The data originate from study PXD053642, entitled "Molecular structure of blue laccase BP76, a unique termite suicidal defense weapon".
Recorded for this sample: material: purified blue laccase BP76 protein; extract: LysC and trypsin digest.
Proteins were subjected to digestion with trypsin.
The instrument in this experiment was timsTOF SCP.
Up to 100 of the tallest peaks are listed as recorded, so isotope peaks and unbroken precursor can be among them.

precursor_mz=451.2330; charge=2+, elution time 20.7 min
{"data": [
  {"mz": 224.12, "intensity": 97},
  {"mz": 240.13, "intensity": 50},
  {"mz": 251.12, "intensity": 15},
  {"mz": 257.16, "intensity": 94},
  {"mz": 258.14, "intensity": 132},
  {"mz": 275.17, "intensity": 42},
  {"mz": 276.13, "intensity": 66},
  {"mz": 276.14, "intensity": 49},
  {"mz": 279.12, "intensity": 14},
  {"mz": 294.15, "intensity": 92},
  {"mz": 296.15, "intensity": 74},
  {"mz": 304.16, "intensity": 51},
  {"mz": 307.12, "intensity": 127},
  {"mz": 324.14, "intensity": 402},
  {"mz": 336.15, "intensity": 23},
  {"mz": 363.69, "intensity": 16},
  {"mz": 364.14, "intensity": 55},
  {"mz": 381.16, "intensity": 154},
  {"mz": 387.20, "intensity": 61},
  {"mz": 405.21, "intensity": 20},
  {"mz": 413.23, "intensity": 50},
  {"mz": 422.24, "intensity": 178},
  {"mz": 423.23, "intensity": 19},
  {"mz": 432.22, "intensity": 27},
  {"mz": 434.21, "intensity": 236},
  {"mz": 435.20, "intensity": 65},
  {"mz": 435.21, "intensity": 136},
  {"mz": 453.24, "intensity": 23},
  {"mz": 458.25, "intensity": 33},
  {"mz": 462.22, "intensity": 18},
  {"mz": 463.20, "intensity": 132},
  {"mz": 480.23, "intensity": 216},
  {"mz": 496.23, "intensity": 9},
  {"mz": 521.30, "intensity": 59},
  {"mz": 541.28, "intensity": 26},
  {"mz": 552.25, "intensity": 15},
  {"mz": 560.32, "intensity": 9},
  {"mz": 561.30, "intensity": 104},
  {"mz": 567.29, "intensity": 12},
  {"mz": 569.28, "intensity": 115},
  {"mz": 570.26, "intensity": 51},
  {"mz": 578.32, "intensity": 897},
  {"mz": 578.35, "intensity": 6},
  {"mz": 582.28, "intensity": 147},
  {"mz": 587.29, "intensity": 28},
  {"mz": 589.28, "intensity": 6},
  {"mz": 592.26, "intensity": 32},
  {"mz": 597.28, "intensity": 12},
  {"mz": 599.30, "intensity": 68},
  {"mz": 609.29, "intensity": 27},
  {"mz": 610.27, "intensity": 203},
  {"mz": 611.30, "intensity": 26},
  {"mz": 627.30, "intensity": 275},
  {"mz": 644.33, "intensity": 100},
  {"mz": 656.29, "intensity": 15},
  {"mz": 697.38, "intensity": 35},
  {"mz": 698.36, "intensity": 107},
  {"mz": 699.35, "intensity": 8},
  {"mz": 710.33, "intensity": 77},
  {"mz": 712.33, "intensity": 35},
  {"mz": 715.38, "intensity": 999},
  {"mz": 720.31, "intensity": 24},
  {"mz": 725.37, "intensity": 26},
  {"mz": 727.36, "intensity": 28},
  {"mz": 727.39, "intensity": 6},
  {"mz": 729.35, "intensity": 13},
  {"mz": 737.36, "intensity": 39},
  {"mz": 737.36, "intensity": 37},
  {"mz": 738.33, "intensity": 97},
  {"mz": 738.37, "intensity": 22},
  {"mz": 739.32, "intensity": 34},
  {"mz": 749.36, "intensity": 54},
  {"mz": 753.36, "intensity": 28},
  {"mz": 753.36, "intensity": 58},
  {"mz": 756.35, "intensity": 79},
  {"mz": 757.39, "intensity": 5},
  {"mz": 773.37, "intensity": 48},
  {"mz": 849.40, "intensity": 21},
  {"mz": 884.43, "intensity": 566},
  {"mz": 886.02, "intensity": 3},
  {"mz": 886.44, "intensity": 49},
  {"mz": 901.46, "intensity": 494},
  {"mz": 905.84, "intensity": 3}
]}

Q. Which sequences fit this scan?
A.
#1 WHGVFQK | high, 99%

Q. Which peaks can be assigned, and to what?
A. y2-NH3+ (258.14) | y2+ (275.17) | internal FQ (276.13) | internal HGV (294.15) | a2+ (296.15) | internal GVF (304.16) | b2+ (324.14) | b3+ (381.16) | y3-NH3+ (405.21) | y3+ (422.24) | internal GVFQ (432.22) | b4-H2O+ (462.22) | b4+ (480.23) | y4+ (521.30) | y5-NH3+ (561.30) | y5+ (578.32) | a5+ (599.30) | b5-H2O+ (609.29) | b5+ (627.30) | y6-NH3+ (698.36) | y6+ (715.38) | b6-NH3+ (738.33) | p+ (901.46)

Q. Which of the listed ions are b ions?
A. b2, b3, b4 and b5.

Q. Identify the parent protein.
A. Laccase BP76 (A0A0S3AND7), residues 139 to 145.

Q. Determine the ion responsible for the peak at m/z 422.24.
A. Peak at m/z 422.24, assigned y3+: the last 3 residues (FQK), charge 1+.